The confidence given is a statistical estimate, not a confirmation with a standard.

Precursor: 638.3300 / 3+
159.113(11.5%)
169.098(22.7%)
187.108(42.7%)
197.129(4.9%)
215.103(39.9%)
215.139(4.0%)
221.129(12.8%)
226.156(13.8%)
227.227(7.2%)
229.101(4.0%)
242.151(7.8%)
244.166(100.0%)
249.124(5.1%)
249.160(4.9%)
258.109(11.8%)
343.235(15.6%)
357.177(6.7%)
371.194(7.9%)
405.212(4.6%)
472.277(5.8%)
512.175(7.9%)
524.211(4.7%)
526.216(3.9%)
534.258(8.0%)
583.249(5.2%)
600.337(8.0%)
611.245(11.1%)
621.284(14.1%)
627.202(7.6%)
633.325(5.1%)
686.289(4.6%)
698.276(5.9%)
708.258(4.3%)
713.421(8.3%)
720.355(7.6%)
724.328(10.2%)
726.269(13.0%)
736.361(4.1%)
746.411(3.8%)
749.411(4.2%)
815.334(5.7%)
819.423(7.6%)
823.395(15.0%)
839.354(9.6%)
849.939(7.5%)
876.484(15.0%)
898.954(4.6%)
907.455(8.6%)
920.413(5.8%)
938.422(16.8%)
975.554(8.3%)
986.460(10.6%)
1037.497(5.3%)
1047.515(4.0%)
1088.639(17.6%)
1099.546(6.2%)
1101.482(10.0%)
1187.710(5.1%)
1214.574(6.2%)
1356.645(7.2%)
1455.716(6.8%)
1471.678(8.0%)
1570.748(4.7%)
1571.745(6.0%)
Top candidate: VDSN[Deamidated]GDHVLVYLQEVPK
Match confidence: favoured, 75%
Peak assignments: 187.108 [a(2)], 197.129 [internal-VP], 215.103 [b(2)], 226.156 [y(2)-H2O], 242.151 [internal-LQ], 244.166 [y(2)], 258.109 [internal-QE], 343.235 [y(3)], 357.177 [internal-QEV], 371.194 [internal-LQE], 405.212 [internal-YLQ], 472.277 [y(4)], 534.258 [internal-YLQE], 600.337 [y(5)], 698.276 [a(7)], 708.258 [b(7)-H2O], 713.421 [y(6)], 726.269 [b(7)], 849.939 [y(15)++], 876.484 [y(7)], 907.455 [y(16)++], 920.413 [b(9)-H2O], 938.422 [b(9)], 975.554 [y(8)], 1037.497 [b(10)], 1088.639 [y(9)], 1187.710 [y(10)], 1570.748 [b(14)], 1571.745 [b(14) M+1]

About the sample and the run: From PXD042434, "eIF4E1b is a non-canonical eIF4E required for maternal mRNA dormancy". Derived from Danio rerio. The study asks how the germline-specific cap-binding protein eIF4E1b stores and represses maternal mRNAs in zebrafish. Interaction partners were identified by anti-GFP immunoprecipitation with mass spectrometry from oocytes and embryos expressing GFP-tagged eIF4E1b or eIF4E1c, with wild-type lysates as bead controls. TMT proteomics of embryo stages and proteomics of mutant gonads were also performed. The digest was prepared with trypsin. The peptide ions were fragmented by HCD.